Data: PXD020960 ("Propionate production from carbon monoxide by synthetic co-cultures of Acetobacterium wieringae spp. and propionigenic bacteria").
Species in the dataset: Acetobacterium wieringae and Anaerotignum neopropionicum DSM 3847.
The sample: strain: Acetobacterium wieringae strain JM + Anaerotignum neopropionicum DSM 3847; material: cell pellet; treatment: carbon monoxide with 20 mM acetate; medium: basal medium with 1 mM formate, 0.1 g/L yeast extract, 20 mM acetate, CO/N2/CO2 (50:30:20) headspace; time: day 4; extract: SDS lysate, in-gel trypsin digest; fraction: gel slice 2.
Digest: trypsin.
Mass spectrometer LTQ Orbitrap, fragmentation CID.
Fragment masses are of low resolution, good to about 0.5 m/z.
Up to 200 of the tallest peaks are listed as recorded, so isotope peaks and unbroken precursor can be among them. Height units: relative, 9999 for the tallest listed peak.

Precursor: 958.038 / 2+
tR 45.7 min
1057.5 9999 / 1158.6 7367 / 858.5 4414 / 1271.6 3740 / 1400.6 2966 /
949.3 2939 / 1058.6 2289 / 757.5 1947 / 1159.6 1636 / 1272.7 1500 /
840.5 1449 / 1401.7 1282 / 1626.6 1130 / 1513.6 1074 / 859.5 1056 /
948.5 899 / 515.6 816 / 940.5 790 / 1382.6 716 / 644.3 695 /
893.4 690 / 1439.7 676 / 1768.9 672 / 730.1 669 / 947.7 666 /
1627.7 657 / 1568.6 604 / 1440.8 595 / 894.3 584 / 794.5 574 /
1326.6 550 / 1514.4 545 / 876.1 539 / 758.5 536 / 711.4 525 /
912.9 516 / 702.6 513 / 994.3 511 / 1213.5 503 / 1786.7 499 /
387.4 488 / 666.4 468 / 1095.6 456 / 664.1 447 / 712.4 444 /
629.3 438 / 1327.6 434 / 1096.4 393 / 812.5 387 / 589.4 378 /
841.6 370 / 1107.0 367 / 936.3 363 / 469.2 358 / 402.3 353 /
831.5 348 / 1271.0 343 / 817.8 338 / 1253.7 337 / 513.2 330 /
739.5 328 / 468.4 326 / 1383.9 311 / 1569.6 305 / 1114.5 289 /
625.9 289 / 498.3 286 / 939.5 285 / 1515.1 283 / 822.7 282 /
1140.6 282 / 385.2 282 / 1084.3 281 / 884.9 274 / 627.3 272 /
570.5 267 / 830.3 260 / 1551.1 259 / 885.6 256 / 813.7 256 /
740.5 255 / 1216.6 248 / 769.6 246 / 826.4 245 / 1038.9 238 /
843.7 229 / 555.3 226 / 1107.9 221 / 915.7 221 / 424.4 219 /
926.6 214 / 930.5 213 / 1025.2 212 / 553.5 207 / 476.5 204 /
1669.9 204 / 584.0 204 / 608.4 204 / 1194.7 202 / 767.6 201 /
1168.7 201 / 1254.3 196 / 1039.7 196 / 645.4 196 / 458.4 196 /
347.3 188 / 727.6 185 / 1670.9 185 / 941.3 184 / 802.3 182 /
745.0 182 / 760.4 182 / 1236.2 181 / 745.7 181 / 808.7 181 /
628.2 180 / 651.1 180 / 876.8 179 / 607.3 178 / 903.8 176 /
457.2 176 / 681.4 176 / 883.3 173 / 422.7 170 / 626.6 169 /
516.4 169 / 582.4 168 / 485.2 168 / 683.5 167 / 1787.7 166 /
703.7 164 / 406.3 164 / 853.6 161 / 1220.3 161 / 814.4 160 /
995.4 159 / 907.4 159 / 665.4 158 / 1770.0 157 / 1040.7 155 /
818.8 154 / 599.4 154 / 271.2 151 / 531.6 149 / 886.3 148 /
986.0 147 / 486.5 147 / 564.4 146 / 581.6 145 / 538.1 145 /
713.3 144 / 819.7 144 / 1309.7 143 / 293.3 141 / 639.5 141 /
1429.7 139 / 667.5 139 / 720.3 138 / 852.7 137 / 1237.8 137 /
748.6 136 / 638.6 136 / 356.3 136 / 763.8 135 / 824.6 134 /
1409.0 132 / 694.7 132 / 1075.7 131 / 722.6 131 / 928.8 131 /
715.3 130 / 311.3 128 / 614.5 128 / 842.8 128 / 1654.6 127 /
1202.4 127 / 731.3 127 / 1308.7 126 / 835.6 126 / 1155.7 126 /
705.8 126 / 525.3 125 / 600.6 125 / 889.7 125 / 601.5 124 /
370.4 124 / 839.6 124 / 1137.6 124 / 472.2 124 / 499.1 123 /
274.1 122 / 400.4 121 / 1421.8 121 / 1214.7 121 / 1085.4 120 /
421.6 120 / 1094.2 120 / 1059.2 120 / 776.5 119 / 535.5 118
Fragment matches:
| m/z | ion |
|---|---|
| 589.4 | y5 |
| 831.5 | y7 |
| 1057.5 | y9 |
| 1158.6 | y10 |
| 1271.6 | y11 |
| 1400.6 | y12 |
| 1513.6 | y13 |
| 402.3 | b3 |
| 644.3 | b5 |
| 858.5 | b7 |
| 1213.5 | b10 |
| 1326.6 | b11 |
| 1439.7 | b12 |
| 1669.9 | b14 |
| 1253.7 | y11-H2O |
| 1382.6 | y12-H2O |
| 385.2 | b3-NH3 |
| 498.3 | b4-NH3 |
| 627.3 | b5-NH3 |
| 840.5 | b7-H2O |
| 830.3 | a7 |
| 757.5 | b6 or y13++ |
| 499.1 | b4-NH3 iso1 |
| 645.4 | b5 iso1 |
| 841.6 | b7-H2O iso1 |
| 859.5 | b7 iso1 |
| 1058.6 | y9 iso1 |
| 1159.6 | y10 iso1 |
| 1214.7 | b10 iso1 |
| 1272.7 | y11 iso1 |
| 1327.6 | b11 iso1 |
| 1401.7 | y12 iso1 |
| 1440.8 | b12 iso1 |
| 1514.4 | y13 iso1 |
| 1670.9 | b14 iso1 |
Suggested sequence: KC[Carbamidomethyl]LLELTPEEIIETVK, probability 0.90
Chemical formula: C85H147N19O28S
Matched intensity: 53%
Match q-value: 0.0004
Protein match: NADH-quinone oxidoreductase subunit NuoF (FXB42_01830, A0A5D0WX77)
Position in protein: 131-146
Protein's organism: Acetobacterium wieringae
Measured neutral mass: 1914.061 Da